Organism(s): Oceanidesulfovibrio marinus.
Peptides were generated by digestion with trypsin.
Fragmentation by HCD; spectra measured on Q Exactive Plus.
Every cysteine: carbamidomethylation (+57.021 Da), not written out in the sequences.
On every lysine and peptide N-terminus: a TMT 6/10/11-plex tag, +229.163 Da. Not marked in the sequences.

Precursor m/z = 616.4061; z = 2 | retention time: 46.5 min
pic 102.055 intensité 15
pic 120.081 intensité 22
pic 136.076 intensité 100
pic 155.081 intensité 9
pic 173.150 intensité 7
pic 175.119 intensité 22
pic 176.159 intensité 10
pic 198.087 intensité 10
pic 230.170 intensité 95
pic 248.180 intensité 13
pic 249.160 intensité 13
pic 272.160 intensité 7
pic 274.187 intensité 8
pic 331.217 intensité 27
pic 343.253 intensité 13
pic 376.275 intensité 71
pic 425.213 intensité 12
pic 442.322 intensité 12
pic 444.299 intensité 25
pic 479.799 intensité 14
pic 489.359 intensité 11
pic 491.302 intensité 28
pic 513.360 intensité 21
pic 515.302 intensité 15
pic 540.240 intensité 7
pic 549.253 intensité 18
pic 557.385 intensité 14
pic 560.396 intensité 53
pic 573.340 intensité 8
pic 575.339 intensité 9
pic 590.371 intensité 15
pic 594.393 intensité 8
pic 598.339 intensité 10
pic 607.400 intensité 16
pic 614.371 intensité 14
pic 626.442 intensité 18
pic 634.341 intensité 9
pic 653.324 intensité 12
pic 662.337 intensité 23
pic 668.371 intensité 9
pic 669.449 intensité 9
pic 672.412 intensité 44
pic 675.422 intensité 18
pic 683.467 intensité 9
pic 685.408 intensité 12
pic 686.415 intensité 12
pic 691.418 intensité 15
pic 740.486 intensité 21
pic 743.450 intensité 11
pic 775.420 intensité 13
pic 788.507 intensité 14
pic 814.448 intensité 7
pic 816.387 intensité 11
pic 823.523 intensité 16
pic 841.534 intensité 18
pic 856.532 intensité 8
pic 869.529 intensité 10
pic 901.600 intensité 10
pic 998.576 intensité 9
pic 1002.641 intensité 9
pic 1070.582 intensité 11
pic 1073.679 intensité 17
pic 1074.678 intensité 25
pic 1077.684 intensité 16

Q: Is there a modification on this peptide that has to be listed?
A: No, there is none to report.

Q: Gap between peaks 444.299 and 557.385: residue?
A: The residue mass of leucine or isoleucine (L/I) is 113.084, which matches the gap of 113.086.

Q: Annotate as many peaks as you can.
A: tag ion = 230.170, b1+ = 331.217, y1+ = 376.275, b2+ = 444.299, y2+ = 489.359, b3+ = 557.385, y3+ = 560.396, parent-H2O++ = 607.400, b4+ = 672.412, y4+ = 675.422, b5+ = 743.450, y5+ = 788.507, b6+ = 856.532

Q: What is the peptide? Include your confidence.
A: TLLDALK
Conf.: near certain, 99%
Probably mixed in: DM(ox)GLIPGTEIEVIGR (3+, m/z 615.67): y1+ = 175.119, b3+ = 549.253, b4+ = 662.337, y6+ = 686.415, b5+ = 775.420, y10+ = 1070.582